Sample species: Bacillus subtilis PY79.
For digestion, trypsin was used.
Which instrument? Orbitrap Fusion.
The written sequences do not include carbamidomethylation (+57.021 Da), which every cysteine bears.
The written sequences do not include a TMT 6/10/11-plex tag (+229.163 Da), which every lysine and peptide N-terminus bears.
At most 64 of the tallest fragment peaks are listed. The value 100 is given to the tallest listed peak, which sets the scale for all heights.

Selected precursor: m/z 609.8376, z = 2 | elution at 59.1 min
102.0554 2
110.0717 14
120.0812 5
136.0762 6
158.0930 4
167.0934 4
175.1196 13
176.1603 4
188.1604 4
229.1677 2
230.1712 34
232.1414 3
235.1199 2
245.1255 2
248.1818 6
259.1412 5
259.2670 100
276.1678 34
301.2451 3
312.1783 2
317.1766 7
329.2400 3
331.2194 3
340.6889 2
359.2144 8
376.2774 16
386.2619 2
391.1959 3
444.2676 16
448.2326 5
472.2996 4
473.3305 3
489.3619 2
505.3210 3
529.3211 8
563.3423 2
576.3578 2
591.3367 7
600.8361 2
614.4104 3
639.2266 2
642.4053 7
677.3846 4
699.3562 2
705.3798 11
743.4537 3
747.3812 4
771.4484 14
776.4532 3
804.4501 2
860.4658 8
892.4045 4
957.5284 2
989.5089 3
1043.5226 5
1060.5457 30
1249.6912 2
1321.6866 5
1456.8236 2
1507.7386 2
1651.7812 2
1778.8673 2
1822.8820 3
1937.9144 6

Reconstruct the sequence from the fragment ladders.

The precursor's neutral mass is 1217.661 Da, given m/z 609.8376 and charge 2+.

From the C-terminus, the y series, with water plus one proton (19.018) as its origin:
y1 175.1196: +156.1018 = R
y3 448.2326: +273.1130 = a gap that may be C(+57.02) + L/I, or S + W (this step gives no order)
y(n) 747.3812: +299.1486 = a gap that may be L/I + W (this step gives no order)
y(n) 860.4658: +113.0846 = L/I
Going from the last y ion to the whole peptide (MH+): 358.20 = E with the terminal +229.16

b ladder (N-terminus first), start = proton (1.007):
b1 359.2144: +358.2071 = E with the terminal +229.16
b2 472.2996: +113.0852 = L/I
b3 529.3211: +57.0215 = G
b4 642.4053: +113.0842 = L/I
b5 771.4484: +129.0431 = E
b6 957.5284: +186.0800 = W
How far from the last b ion to MH+ minus water? 243.13 = a gap that may be R + S (this step gives no order)

Across the two ladders, b 957.5284 to the complement of y 175.1196: 87.03 = S

The peptide EIGLEWSR is the match, with a theoretical mass of 1217.661 Da. Caveat: nothing in these steps tells L from I.

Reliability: almost certain
Peak annotations: 102.0554 [imm E], 158.0930 [y1-NH3], 175.1196 [y1], 230.1712 [whole tag], 245.1255 [y2-NH3], 331.2194 [a1], 359.2144 [b1], 448.2326 [y3], 472.2996 [b2], 529.3211 [b3], 600.8361 [prec-H2O++], 614.4104 [a4], 642.4053 [b4], 743.4537 [a5], 747.3812 [y6], 771.4484 [b5], 860.4658 [y7], 957.5284 [b6]